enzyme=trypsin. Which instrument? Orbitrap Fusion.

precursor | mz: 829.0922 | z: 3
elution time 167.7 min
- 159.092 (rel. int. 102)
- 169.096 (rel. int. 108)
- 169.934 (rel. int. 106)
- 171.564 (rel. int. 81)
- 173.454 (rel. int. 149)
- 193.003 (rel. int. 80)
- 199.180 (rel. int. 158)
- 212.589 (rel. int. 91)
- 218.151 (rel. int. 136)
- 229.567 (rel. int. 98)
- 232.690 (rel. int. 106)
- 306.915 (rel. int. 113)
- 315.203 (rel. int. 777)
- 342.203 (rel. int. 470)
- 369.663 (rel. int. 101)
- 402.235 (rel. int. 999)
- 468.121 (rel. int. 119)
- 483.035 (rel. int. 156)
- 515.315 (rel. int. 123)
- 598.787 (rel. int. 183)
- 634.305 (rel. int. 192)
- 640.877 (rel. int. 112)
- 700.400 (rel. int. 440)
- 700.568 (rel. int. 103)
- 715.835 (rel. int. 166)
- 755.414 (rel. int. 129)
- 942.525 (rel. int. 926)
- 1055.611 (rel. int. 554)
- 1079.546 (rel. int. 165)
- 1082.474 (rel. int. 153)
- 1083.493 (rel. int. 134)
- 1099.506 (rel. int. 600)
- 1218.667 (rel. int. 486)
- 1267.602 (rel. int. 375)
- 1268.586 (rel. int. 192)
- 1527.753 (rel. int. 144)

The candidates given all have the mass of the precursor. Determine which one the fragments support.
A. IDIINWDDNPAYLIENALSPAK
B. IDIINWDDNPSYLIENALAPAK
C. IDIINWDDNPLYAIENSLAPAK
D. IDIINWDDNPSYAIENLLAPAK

Answer: A (IDIINWDDNPAYLIENALSPAK). In terms of matched b and y ions, the counts are 12 for A, 5 for B, 7 for C and 5 for D.

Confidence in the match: very strong, 99%
Peak annotations: [(159.092, "imm. W"), (169.096, "int(PA)"), (218.151, "y2+"), (315.203, "y3+"), (342.203, "b3+"), (402.235, "y4+"), (515.315, "y5+"), (700.400, "y7+"), (755.414, "b6+"), (942.525, "y9+"), (1055.611, "y10+"), (1082.474, "b9-NH3+"), (1099.506, "b9+"), (1218.667, "y11+"), (1267.602, "b11+")]